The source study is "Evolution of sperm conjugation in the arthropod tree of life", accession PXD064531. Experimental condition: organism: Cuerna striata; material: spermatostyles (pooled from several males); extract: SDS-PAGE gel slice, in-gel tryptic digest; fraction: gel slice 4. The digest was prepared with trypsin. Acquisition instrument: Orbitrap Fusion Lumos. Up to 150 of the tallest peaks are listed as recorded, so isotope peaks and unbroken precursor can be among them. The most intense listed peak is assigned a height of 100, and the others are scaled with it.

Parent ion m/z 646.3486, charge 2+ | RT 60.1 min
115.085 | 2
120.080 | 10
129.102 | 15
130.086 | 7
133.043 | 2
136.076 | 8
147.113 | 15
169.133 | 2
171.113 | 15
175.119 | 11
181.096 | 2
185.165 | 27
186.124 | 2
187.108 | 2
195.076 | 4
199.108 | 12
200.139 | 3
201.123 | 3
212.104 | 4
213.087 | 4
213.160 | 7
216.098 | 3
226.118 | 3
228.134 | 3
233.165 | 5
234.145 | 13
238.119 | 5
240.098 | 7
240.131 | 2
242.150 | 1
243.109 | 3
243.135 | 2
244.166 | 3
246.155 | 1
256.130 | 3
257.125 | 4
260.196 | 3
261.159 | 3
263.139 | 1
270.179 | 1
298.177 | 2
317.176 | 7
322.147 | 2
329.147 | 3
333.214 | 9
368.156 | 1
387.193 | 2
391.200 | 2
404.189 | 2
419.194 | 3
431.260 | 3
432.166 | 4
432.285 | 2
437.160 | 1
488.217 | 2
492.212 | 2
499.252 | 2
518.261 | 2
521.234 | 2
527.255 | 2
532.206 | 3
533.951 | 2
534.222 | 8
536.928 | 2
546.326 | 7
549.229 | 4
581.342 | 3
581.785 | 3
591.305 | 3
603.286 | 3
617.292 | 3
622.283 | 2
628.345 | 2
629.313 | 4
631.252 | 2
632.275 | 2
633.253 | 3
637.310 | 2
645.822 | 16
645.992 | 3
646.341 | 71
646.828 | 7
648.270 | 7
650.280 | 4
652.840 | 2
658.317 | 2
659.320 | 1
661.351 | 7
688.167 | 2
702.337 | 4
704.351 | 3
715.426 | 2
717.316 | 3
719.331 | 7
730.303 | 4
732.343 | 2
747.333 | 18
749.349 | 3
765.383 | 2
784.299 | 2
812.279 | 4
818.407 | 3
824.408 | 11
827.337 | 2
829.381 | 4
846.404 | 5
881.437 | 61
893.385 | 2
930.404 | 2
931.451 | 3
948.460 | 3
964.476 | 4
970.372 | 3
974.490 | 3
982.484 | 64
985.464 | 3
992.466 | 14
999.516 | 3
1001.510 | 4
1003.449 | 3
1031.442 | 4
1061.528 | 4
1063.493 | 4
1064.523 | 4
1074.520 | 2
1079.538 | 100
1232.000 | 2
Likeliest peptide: VLPTGYDNVVSK
Match confidence: 99%
Next best: none
Modifications: none | Calculated mass: 1290.6820 Da | Mass error: +0.5 ppm | Intensity explained: 50% | Cleavages seen: 10 of 11 | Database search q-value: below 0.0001 | Residues the ladder does not order: V1-L2
Fragment matches: y_1 at 147.113; y_2 at 234.145; y_3 at 333.214; y_4 at 432.285; y_5 at 546.326; y_6 at 661.351; y_7 at 824.408; y_8 at 881.437; y_9 at 982.484; y_10 at 1079.538; b_2 at 213.160; y_1-H2O at 129.102; y_1-NH3 at 130.086; y_9-H2O at 964.476; y_10-H2O at 1061.528; a_2 at 185.165; internal PT-CO at 171.113; internal PT-H2O at 181.096; internal VS at 187.108; internal PT at 199.108; internal PTG-H2O at 238.119; internal PTG at 256.130; internal DNV at 329.147; internal PTGY at 419.194; internal YDNV at 492.212; internal PTGYD at 534.222; Y immonium at 136.076